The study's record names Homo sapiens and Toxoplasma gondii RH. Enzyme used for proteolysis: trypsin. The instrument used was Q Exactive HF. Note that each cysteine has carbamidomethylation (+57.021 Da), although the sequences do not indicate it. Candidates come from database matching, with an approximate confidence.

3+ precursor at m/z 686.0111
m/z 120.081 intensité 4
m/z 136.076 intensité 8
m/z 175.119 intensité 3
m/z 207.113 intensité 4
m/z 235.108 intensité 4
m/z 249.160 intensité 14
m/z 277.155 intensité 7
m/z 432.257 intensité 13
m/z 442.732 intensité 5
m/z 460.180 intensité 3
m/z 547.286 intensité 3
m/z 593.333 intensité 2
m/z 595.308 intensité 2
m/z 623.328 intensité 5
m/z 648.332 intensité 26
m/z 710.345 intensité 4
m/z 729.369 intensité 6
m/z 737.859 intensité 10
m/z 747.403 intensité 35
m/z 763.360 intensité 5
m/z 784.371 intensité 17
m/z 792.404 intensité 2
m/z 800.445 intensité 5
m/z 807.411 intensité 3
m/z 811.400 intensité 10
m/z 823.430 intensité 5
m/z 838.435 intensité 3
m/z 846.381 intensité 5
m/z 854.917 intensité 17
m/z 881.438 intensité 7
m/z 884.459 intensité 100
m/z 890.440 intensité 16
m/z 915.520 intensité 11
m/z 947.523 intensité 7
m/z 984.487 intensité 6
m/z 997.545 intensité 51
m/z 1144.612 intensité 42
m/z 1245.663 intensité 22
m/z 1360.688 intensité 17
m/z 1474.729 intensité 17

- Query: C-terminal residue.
  R = arginine.

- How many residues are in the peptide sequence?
  It contains 18 residues.

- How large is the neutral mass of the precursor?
  2055.011 Da; that is (m/z − 1.00728) times 3.

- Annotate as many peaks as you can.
  120.081 immonium F | 136.076 immonium Y | 175.119 y1 | 207.113 int. YA-CO | 235.108 int. YA | 249.160 a2 | 277.155 b2 | 432.257 y4 | 442.732 y8++ | 547.286 y5 | 623.328 y11++ | 648.332 y6 | 737.859 y13++ | 747.403 y7 | 811.400 y14++ | 854.917 y15++ | 881.438 y16-H2O++ | 884.459 y8 | 890.440 y16++ | 997.545 y9 | 1144.612 y10 | 1245.663 y11 | 1360.688 y12 | 1474.729 y13

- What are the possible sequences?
  IYASFNDTFIHVTDLSGR
Est. probability: 0.99